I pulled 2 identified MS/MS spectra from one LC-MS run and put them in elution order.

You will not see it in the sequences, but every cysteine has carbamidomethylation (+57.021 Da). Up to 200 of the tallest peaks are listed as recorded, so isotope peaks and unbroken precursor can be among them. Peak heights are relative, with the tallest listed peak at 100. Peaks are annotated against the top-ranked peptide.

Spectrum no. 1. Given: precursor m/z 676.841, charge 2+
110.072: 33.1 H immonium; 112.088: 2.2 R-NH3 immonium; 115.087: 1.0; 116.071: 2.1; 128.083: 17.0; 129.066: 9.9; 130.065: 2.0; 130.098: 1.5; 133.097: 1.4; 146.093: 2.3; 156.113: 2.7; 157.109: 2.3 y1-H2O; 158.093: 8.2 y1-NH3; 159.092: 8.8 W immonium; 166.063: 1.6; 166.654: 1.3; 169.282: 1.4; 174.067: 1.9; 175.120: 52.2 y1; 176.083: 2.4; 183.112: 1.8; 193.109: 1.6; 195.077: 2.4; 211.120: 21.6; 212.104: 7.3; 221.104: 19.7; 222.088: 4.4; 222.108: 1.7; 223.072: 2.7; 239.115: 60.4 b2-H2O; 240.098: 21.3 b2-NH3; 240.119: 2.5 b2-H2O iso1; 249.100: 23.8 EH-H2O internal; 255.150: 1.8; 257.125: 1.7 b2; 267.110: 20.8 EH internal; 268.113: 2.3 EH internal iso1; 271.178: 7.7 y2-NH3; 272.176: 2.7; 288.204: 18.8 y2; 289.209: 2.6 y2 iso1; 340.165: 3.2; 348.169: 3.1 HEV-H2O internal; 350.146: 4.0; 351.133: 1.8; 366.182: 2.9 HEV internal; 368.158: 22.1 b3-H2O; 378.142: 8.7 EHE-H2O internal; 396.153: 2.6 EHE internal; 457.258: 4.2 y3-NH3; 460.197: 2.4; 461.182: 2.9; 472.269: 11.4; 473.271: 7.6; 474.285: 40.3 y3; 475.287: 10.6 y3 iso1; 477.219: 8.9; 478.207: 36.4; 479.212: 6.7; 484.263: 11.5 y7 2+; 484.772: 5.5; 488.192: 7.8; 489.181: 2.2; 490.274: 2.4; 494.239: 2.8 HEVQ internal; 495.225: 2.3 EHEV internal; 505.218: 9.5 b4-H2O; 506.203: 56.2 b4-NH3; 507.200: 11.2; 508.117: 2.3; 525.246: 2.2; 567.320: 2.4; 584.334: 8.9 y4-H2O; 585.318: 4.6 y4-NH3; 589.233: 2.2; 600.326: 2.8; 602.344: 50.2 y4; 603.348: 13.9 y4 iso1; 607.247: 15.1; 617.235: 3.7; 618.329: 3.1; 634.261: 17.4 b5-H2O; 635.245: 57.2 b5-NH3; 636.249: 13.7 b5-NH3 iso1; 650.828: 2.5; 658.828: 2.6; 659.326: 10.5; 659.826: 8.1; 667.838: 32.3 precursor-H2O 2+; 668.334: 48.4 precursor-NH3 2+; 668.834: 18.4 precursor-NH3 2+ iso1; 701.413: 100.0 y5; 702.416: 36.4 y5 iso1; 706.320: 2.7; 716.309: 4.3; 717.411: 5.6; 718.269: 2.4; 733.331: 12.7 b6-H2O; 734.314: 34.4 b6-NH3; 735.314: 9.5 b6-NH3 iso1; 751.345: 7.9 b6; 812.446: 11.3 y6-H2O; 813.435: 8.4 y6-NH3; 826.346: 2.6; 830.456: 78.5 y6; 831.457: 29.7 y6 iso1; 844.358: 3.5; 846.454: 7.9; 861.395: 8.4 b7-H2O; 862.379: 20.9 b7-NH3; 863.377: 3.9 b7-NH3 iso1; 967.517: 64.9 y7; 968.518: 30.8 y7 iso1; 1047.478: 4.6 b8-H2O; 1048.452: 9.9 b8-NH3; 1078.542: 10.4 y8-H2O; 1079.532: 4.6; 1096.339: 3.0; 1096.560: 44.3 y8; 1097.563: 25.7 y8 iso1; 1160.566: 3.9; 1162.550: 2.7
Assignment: QQEHEVQWLR (0.99)
Cleavages seen: 8 of 9
Order taken from the database: none

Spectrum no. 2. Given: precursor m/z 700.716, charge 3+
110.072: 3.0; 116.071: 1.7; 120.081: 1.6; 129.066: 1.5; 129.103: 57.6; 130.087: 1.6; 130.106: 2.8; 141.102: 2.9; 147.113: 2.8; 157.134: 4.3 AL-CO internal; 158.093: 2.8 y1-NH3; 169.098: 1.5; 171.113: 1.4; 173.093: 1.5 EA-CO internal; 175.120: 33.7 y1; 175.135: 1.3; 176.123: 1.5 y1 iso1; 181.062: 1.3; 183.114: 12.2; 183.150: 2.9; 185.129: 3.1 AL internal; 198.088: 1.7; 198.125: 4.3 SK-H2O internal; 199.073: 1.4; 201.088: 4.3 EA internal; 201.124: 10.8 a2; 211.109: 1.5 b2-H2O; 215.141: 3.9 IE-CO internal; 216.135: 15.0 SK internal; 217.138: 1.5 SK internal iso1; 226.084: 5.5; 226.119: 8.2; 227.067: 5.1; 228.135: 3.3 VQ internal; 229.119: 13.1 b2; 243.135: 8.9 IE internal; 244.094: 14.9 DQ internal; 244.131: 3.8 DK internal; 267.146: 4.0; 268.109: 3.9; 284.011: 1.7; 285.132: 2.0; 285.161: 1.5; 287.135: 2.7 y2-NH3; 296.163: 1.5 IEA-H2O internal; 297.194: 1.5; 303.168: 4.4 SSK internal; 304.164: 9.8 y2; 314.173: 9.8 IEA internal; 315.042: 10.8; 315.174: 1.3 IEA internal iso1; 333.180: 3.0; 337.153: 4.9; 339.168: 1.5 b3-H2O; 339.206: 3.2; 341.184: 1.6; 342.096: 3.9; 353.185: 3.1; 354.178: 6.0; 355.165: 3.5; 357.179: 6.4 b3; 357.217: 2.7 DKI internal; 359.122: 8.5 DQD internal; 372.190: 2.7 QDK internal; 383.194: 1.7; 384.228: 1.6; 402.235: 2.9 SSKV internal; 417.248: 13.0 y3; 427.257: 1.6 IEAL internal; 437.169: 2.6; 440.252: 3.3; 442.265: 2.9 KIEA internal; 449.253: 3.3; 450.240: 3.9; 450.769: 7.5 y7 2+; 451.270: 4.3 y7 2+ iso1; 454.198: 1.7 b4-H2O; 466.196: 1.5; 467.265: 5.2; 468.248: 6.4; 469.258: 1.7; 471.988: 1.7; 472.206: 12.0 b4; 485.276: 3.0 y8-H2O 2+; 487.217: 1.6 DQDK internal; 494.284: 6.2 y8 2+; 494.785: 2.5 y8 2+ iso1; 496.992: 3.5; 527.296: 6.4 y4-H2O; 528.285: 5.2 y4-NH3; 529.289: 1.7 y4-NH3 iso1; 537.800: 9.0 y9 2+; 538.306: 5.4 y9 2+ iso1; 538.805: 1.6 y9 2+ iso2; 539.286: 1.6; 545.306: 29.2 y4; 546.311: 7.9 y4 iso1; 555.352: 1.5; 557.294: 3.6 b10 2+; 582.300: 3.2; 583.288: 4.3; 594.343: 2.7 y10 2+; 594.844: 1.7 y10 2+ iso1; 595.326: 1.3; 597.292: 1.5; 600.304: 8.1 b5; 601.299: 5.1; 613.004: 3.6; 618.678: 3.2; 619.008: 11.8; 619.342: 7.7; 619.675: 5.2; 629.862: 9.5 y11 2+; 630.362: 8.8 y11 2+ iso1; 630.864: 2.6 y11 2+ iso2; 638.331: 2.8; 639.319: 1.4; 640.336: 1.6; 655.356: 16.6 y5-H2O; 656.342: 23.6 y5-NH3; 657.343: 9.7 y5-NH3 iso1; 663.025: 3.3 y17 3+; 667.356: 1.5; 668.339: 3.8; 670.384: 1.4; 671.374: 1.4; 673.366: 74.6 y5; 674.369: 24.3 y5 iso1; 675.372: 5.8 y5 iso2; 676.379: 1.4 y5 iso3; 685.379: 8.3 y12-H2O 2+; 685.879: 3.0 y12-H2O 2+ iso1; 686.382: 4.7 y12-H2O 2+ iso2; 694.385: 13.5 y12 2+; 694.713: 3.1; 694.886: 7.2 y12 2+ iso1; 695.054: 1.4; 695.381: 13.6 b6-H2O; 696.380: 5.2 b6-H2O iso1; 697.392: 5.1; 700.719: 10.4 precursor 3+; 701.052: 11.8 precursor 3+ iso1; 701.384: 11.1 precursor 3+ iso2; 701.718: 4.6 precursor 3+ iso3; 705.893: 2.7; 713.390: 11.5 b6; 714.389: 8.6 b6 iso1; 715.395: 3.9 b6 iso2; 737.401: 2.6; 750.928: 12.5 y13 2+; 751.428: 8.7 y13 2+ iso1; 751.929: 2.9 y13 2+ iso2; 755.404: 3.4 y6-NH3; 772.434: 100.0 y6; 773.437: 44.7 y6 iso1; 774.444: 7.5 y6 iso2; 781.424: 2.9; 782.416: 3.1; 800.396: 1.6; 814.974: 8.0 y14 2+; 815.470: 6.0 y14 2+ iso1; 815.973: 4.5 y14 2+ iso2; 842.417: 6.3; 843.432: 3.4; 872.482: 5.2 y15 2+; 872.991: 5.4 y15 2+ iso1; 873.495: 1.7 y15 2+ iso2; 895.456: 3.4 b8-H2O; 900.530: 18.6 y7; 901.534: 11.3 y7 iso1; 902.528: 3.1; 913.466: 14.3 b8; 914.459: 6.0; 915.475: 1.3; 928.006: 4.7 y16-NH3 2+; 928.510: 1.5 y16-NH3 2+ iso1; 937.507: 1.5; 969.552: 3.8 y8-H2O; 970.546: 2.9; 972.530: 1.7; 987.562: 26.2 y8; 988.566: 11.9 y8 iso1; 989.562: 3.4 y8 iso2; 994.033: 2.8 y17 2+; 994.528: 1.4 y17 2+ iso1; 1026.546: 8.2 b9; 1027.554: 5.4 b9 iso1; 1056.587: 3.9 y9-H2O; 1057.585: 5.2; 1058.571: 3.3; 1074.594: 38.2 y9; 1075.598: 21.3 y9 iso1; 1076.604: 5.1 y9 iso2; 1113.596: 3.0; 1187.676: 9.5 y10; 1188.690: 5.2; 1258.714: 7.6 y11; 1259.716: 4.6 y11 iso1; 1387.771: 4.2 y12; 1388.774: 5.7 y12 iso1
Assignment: LDQDKIEALSSKVQQLER (0.99)
Cleavages seen: 17 of 17
Order taken from the database: none

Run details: Species of origin: Homo sapiens. Enzymatic digestion was performed using trypsin. Fragmentation by HCD.